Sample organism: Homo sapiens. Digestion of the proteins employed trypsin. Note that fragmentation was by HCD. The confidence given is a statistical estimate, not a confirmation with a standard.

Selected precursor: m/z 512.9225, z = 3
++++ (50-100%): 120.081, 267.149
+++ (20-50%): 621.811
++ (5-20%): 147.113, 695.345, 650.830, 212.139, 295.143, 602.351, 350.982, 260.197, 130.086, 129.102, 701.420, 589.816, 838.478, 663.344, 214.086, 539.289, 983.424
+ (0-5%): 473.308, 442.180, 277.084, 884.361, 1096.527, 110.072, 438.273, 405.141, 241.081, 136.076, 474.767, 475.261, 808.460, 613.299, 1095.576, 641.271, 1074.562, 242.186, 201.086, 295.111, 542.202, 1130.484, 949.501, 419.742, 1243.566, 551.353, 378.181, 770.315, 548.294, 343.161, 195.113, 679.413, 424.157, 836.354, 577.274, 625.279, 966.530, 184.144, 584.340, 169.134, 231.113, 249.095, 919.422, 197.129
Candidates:
* FFM[+15.9949]EQHVENVIK 0.50
* FFM[+15.9949]EQHVENVLK 0.50
Neutral mass: 1535.746 Da
Peak identities, assuming the first: 110.072 immonium H; 120.081 immonium F; 129.102 y1-H2O; 130.086 y1-NH3; 147.113 y1; 242.186 y2-H2O; 260.197 y2; 267.149 a2; 277.084 internal-M[+15.9949]E; 295.111 internal-FM[+15.9949]; 295.143 b2; 343.161 internal-VEN; 378.181 b3-CH4SO; 405.141 internal-M[+15.9949]EQ; 419.742 y7^2; 424.157 internal-FM[+15.9949]E; 442.180 b3; 473.308 y4; 474.767 y8-H2O^2; 475.261 y8-NH3^2; 539.289 y9-H2O^2; 542.202 internal-M[+15.9949]EQH; 548.294 y9^2; 584.340 y5-H2O; 589.816 y10-CH4SO^2; 602.351 y5; 613.299 y10-NH3^2; 621.811 y10^2; 663.344 y11-CH4SO^2; 695.345 y11^2; 701.420 y6; 838.478 y7; 966.530 y8; 1095.576 y9